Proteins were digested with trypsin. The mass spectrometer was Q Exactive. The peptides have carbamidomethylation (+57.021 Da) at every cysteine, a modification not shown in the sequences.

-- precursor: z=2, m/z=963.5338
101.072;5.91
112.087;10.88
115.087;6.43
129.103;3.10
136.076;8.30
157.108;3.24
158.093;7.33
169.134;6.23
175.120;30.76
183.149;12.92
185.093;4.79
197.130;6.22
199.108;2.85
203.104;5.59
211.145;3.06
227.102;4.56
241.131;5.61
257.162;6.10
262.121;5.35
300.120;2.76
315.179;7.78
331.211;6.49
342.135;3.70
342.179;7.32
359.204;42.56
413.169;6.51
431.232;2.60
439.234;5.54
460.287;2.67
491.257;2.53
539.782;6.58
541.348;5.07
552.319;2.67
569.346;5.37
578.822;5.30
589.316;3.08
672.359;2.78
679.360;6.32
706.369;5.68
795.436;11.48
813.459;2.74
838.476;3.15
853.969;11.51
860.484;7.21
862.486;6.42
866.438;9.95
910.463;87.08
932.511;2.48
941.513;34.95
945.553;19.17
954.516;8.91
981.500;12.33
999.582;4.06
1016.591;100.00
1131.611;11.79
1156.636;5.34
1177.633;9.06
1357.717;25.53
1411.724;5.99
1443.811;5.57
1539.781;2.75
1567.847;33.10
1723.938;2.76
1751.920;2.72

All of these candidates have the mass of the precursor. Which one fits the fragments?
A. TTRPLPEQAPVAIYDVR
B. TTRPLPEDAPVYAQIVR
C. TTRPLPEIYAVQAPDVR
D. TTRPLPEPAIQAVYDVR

The answer is B. b and y ions matched in the spectrum: 13 for A, 23 for B, 12 for C and 12 for D.

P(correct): 0.90
Peak labels: y1 +R (175.120), y8 (945.553), y9 +A (1016.591), y10 +D (1131.611), y12 +PE (1357.717), y12^2 (679.360), y14 +PL (1567.847), y15 +R (1723.938), y15^2 (862.486), b2 +TT (203.104), b3 +R (359.204), b5 +PL (569.346), b7 +PE (795.436), b8 +D (910.463), b9 +A (981.500), b9^2 (491.257), b10^2 +P (539.782), b11 +V (1177.633), b11^2 (589.316), b13 +YA (1411.724), b13^2 (706.369), b14 +Q (1539.781), b16 +IV (1751.920), y1-H2O (157.108), y1-NH3 (158.093), y2-NH3 (257.162), y15-NH3^2 (853.969), b2-H2O (185.093), b3-NH3 (342.179), b4-NH3 (439.234), b5-NH3 (552.319), a3 (331.211), a5 (541.348), parent-H2O^2 (954.516), internal-PV-CO (169.134), internal-PL-CO (183.149), internal-PV (197.130), internal-PE-CO (199.108), internal-PL (211.145), internal-PE (227.102), internal-PEDA (413.169), internal-APVY (431.232), Imm-Q (101.072), Imm-R-NH3 (112.087), Imm-Y (136.076)